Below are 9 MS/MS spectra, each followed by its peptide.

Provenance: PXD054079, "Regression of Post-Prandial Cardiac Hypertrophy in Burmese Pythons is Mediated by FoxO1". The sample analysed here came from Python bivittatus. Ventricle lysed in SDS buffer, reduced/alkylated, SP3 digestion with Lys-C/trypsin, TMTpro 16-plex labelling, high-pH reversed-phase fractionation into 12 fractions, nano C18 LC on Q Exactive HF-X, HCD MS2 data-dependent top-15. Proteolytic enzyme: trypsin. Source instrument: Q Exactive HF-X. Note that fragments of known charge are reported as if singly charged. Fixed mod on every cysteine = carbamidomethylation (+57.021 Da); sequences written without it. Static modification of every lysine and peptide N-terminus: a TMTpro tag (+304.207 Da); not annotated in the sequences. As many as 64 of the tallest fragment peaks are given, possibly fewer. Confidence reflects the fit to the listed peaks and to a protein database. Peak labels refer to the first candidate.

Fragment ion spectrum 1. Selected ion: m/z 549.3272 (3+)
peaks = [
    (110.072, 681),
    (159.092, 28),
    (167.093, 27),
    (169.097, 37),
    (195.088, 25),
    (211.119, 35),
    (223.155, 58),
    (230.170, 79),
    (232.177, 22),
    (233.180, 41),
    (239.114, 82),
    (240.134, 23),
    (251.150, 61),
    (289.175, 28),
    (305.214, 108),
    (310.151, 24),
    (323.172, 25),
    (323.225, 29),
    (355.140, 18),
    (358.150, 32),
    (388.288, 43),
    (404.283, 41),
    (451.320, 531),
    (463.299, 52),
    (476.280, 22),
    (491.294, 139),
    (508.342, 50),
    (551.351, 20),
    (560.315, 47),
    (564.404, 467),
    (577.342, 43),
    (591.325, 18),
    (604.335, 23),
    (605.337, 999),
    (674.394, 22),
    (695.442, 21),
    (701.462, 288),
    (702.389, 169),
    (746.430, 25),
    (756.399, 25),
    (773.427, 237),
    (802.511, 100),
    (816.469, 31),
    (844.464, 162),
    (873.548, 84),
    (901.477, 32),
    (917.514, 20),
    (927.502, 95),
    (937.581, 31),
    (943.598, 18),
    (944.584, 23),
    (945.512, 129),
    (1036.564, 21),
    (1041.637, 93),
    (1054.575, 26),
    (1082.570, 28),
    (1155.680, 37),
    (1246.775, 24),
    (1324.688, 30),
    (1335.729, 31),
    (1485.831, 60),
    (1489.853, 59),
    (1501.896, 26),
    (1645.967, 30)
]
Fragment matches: y1+ (451.320); y2+ (564.404); y3+ (701.462); y4+ (802.511); y5+ (873.548); y6+ (944.584); y7+ (1041.637); y8+ (1155.680); b1+ (491.294); b2+ (605.337); b3+ (702.389); b4+ (773.427); b5+ (844.464); b6+ (945.512); b7+ (1082.570); b4-NH3+ (756.399); b6-H2O+ (927.502); a1+ (463.299); a2+ (577.342); a3+ (674.394); a5+ (816.469); a6+ (917.514); a7+ (1054.575); precursor+ (1645.967); PA internal (169.097); TH-CO internal (211.119); HL-CO internal (223.155); TH internal (239.114); PAA internal (240.134); HL internal (251.150); ATH internal (310.151); PAATHL internal (591.325); H immonium (110.072); W immonium (159.092); intact tag (305.214)
Peptide: WNPAATHLK [99%]

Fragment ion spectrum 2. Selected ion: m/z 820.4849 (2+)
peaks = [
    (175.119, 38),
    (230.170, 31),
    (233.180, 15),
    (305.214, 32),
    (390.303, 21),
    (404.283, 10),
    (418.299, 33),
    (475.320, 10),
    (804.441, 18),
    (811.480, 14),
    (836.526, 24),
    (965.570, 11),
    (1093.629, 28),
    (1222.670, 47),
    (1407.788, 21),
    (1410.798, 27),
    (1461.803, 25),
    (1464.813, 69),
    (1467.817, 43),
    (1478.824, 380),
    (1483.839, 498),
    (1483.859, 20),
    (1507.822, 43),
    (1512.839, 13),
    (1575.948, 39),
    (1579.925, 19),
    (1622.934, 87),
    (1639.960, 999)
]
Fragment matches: y1+ (175.119); y4+ (836.526); y5+ (965.570); y6+ (1093.629); y7+ (1222.670); b1+ (418.299); b4+ (804.441); a1+ (390.303); precursor-H2O++ (811.480); precursor+ (1639.960); intact tag (305.214)
Peptide: IEQETQKR [90%]

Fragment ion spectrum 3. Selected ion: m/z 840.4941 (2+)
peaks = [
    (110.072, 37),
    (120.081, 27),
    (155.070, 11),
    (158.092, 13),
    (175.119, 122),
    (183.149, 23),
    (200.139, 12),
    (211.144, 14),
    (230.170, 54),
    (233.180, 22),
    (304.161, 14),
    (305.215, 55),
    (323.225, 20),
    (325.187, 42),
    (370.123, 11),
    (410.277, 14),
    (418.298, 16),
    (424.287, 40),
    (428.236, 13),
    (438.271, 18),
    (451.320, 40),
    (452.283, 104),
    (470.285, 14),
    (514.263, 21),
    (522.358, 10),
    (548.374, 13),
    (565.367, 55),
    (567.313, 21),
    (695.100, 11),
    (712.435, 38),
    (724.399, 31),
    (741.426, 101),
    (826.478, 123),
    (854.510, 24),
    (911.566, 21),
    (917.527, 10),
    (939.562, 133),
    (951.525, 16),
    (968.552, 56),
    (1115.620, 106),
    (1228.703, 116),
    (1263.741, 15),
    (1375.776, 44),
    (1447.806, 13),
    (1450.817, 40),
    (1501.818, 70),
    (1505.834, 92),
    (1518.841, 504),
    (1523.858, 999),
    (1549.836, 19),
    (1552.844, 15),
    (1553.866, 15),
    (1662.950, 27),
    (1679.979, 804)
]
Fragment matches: y1+ (175.119); y2+ (304.161); y6+ (741.426); y7+ (854.510); y8+ (968.552); y9+ (1115.620); y10+ (1228.703); b1+ (452.283); b2+ (565.367); b3+ (712.435); b4+ (826.478); b5+ (939.562); b8+ (1263.741); y1-NH3+ (158.092); y4-NH3+ (514.263); y6-NH3+ (724.399); y8-NH3+ (951.525); a1+ (424.287); a5+ (911.566); precursor+ (1679.979); NLP internal (325.187); NLPL internal (438.271); PLNIE internal (567.313); F immonium (120.081); intact tag (305.215)
Peptide: FLFNLPLNIER [99%]

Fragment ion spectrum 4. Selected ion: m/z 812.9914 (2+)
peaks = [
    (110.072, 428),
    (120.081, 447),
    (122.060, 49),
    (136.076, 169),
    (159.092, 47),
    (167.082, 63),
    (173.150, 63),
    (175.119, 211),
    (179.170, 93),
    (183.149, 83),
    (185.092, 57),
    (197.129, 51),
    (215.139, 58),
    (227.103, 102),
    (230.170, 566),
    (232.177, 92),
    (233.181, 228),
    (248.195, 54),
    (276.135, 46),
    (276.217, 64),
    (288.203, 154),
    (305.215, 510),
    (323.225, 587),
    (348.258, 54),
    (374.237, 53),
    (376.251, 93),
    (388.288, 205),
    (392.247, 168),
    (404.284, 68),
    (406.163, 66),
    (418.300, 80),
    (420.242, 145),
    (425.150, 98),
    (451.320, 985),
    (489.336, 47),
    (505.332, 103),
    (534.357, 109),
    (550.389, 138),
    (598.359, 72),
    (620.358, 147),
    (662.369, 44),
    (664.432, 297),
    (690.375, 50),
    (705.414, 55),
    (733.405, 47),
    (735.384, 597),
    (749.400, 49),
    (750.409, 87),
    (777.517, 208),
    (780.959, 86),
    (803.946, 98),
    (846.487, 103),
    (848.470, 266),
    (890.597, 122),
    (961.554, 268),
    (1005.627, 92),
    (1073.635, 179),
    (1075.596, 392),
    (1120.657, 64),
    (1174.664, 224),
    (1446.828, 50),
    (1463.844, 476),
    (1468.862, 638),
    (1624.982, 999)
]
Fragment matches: y1+ (451.320); y2+ (550.389); y3+ (664.432); y4+ (777.517); y5+ (890.597); y6+ (1005.627); y7+ (1120.657); b1+ (392.247); b2+ (505.332); b3+ (620.358); b4+ (735.384); b5+ (848.470); b6+ (961.554); b7+ (1075.596); b8+ (1174.664); precursor+ (1624.982); intact tag (305.215)
Peptide: SLDDILNVK [99%]

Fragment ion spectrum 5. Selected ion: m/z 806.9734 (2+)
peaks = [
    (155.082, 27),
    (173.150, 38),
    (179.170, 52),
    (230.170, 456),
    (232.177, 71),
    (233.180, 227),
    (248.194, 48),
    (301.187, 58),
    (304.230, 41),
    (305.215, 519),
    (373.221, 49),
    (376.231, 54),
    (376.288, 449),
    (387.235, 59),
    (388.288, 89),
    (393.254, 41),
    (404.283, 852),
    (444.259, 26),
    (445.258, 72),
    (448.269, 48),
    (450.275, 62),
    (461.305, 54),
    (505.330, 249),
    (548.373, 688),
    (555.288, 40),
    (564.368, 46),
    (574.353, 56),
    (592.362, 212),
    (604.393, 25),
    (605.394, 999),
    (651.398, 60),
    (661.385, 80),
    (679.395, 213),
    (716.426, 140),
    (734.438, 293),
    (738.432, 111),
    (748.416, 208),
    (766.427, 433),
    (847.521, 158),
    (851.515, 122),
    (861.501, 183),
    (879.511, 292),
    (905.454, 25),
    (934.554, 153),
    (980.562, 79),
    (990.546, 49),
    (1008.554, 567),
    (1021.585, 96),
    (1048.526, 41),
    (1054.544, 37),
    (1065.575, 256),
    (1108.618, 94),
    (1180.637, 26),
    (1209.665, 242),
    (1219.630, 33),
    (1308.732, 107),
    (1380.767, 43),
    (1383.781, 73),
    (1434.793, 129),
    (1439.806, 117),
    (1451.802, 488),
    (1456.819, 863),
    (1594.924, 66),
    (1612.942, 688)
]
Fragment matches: y2+ (548.373); y3+ (605.394); y4+ (734.438); y5+ (847.521); y6+ (934.554); y7+ (1021.585); y8+ (1108.618); y9+ (1209.665); b1+ (404.283); b2+ (505.330); b3+ (592.362); b4+ (679.395); b5+ (766.427); b6+ (879.511); b7+ (1008.554); b8+ (1065.575); y4-H2O+ (716.426); b3-H2O+ (574.353); b4-H2O+ (661.385); b5-H2O+ (748.416); b6-H2O+ (861.501); b7-H2O+ (990.546); a1+ (376.288); a3+ (564.368); a4+ (651.398); a5+ (738.432); a6+ (851.515); a7+ (980.562); precursor+ (1612.942); GP internal (155.082); intact tag (305.215)
Peptide: VTSSSLEGPK [99%]

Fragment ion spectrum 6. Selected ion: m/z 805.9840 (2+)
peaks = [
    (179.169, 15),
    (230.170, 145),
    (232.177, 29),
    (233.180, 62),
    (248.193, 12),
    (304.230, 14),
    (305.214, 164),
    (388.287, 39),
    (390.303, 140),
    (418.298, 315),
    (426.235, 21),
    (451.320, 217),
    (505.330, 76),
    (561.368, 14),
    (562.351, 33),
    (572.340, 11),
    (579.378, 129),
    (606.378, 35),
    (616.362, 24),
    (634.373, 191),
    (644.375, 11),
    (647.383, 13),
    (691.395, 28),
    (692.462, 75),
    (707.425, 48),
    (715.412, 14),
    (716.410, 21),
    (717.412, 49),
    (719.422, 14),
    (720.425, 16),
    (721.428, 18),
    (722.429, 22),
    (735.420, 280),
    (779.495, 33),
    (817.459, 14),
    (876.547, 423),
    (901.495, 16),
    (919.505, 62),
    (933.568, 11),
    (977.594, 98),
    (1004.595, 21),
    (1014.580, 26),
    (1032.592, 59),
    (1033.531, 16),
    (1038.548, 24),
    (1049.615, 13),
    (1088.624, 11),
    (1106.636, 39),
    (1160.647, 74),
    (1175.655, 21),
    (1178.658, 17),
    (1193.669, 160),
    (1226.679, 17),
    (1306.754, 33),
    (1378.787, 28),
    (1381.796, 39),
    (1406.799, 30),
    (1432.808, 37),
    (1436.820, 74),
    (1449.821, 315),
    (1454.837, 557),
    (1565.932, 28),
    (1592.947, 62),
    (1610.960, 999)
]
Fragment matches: y1+ (451.320); y2+ (579.378); y3+ (692.462); y4+ (779.495); y5+ (876.547); y6+ (977.594); y7+ (1106.636); y8+ (1193.669); b1+ (418.298); b2+ (505.330); b3+ (634.373); b4+ (735.420); b6+ (919.505); b7+ (1032.592); b8+ (1160.647); y2-H2O+ (561.368); y2-NH3+ (562.351); y7-H2O+ (1088.624); y8-H2O+ (1175.655); b3-H2O+ (616.362); b4-H2O+ (717.412); b6-H2O+ (901.495); b7-H2O+ (1014.580); a1+ (390.303); a3+ (606.378); a4+ (707.425); a7+ (1004.595); precursor+ (1610.960); PSLQ internal (426.235); intact tag (305.214)
Peptide: ISETPSLQK [99%]

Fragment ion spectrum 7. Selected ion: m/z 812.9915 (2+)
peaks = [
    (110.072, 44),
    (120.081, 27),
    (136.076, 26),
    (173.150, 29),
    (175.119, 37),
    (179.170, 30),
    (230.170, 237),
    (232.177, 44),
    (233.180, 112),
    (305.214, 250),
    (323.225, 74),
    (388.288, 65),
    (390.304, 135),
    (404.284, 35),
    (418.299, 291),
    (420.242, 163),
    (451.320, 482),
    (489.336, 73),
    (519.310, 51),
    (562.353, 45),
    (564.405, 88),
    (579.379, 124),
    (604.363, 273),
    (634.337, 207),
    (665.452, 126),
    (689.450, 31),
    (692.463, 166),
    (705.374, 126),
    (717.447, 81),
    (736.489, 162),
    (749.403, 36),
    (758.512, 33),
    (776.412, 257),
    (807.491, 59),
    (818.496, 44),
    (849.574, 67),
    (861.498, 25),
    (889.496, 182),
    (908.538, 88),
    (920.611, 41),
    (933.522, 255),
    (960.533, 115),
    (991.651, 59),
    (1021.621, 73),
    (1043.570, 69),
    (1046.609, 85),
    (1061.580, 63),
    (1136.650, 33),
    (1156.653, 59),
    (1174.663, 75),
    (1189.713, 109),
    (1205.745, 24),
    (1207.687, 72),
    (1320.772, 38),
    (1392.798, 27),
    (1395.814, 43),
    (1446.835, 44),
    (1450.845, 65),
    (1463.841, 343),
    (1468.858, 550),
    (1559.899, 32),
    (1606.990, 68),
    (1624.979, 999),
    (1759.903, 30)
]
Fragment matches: y1+ (451.320); y2+ (579.379); y3+ (692.463); y4+ (807.491); y5+ (908.538); y6+ (1021.621); y7+ (1136.650); y8+ (1207.687); b1+ (418.299); b2+ (489.336); b3+ (604.363); b4+ (717.447); b5+ (818.496); b6+ (933.522); b7+ (1046.609); b8+ (1174.663); y2-NH3+ (562.353); b8-H2O+ (1156.653); a1+ (390.304); a4+ (689.450); precursor+ (1624.979); intact tag (305.214)
Peptide: LADITDIQK [99%]

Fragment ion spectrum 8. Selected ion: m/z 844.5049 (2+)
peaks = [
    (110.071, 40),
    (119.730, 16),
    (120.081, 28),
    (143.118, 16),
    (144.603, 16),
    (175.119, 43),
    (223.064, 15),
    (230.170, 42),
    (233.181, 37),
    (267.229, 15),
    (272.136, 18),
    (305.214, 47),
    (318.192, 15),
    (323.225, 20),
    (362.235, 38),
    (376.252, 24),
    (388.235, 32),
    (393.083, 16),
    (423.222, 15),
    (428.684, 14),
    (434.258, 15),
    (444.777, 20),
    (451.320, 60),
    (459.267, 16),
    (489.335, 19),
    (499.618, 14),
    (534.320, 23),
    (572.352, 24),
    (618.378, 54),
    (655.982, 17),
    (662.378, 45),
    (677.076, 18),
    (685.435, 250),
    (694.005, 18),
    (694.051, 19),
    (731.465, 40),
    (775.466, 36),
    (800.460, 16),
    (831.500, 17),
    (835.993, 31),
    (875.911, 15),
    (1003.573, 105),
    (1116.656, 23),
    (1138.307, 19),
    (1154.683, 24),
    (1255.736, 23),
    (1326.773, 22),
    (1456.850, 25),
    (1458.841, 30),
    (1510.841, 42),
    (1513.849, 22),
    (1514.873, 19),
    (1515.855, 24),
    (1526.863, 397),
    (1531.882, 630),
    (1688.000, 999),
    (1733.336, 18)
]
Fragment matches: y1+ (175.119); y4+ (459.267); y5+ (572.352); y6+ (685.435); y7+ (800.460); y10+ (1154.683); y11+ (1255.736); y12+ (1326.773); b1+ (362.235); b3+ (534.320); b4+ (662.378); b5+ (775.466); b7+ (1003.573); b8+ (1116.656); y2-NH3+ (272.136); precursor-NH3++ (835.993); precursor+ (1688.000); intact tag (305.214)
Peptide: GATQLLDLLGLNR [99%]

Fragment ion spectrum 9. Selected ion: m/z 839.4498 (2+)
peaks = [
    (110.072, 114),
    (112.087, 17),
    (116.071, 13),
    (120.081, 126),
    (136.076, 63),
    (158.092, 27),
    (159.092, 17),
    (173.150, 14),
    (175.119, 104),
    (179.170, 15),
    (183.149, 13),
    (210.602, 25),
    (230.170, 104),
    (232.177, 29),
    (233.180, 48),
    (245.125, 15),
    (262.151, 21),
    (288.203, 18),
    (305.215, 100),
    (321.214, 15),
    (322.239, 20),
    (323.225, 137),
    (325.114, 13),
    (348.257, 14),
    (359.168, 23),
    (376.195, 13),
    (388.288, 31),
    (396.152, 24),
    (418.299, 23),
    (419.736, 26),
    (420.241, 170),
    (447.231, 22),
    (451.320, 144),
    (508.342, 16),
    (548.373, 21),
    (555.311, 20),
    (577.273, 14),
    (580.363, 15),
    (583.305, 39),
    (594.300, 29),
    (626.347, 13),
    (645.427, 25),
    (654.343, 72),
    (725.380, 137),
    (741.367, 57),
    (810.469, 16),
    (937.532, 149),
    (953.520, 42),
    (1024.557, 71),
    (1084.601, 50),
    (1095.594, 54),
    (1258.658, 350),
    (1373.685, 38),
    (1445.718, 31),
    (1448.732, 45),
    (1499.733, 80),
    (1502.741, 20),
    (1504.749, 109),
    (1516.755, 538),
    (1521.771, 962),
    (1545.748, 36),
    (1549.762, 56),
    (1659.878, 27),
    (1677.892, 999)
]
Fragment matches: y1+ (175.119); y2+ (262.151); y3+ (376.195); y4+ (447.231); y5+ (594.300); y6+ (741.367); y8+ (953.520); y9+ (1024.557); y10+ (1095.594); y11+ (1258.658); b1+ (420.241); b2+ (583.305); b3+ (654.343); b4+ (725.380); b6+ (937.532); b7+ (1084.601); y1-NH3+ (158.092); y2-NH3+ (245.125); y3-NH3+ (359.168); y5-NH3+ (577.273); a2+ (555.311); a3+ (626.347); precursor+ (1677.892); R-NH3 immonium (112.087); F immonium (120.081); Y immonium (136.076); intact tag (305.215)
Peptide: DYAAIVFFANSR [99%]